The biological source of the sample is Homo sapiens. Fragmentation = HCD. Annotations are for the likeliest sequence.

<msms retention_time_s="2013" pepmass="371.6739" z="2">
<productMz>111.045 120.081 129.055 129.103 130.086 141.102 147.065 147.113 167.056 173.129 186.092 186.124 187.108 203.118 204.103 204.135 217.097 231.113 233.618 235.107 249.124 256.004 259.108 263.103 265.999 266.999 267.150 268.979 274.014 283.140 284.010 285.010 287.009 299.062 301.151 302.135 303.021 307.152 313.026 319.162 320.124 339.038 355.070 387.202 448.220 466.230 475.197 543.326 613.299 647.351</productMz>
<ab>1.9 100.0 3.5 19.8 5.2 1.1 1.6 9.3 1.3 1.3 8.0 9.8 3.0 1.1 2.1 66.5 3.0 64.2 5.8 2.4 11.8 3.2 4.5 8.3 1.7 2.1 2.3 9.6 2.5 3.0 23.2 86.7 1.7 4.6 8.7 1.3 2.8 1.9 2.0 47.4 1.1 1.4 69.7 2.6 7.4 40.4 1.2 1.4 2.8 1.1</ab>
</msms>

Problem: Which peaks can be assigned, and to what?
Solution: 147.11 y1 +K; 204.14 y2 +G; 319.16 y3 +N[Deamidated]; 466.23 y4 +F; 233.62 y4++; 613.30 y5 +F; 307.15 y5++; 129.10 y1-H2O; 130.09 y1-NH3; 186.12 y2-H2O; 187.11 y2-NH3; 301.15 y3-H2O; 302.14 y3-NH3; 448.22 y4-H2O; 259.11 b2-H2O; 249.12 a2; 235.11 int FN[Deamidated]-CO; 263.10 int FN[Deamidated]; 320.12 int FN[Deamidated]G; 120.08 imm F

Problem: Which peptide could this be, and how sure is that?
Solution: EFFN[Deamidated]GK, probability 99%